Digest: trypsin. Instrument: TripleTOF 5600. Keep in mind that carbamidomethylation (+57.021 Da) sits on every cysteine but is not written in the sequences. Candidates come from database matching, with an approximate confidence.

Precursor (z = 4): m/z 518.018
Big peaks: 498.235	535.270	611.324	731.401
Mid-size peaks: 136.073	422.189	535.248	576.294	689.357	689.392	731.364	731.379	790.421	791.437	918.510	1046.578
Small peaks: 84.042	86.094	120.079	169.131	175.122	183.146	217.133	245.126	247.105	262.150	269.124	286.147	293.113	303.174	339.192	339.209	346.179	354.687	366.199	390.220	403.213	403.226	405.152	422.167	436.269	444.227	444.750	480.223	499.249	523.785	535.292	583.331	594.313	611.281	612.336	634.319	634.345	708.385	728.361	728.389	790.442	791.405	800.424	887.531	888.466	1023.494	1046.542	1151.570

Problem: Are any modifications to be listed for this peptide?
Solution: No reportable modification.

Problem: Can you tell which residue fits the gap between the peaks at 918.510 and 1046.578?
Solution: The gap is 128.068, which matches glutamine (Q), residue mass 128.059.

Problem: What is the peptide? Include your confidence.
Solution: ERPDLPPIQYEPVLCSR 0.99

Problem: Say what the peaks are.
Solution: [(84.042, "imm. E-H2O"), (86.094, "imm. L/I"), (136.073, "imm. Y"), (175.122, "y1"), (245.126, "y2-NH3"), (262.150, "y2"), (269.124, "b2-NH3"), (286.147, "b2"), (293.113, "int YE"), (339.209, "int PIQ"), (346.179, "b6-NH3(2+)"), (354.687, "b6(2+)"), (366.199, "y6(2+)"), (403.213, "b7(2+)"), (405.152, "y3-NH3"), (422.189, "y3"), (480.223, "b4-H2O"), (498.235, "b4"), (523.785, "b9(2+)"), (535.270, "y4"), (576.294, "y9(2+)"), (583.331, "a5"), (594.313, "b5-NH3"), (611.324, "b5"), (612.336, "b5 M+1"), (634.345, "y5"), (708.385, "b6"), (728.361, "int PPIQYE"), (731.379, "y6"), (918.510, "b8"), (1023.494, "y8"), (1046.578, "b9"), (1151.570, "y9")]

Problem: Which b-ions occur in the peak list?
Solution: b2, b4, b5, b6, b7, b8 and b9.

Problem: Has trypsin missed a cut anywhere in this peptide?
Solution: None were missed.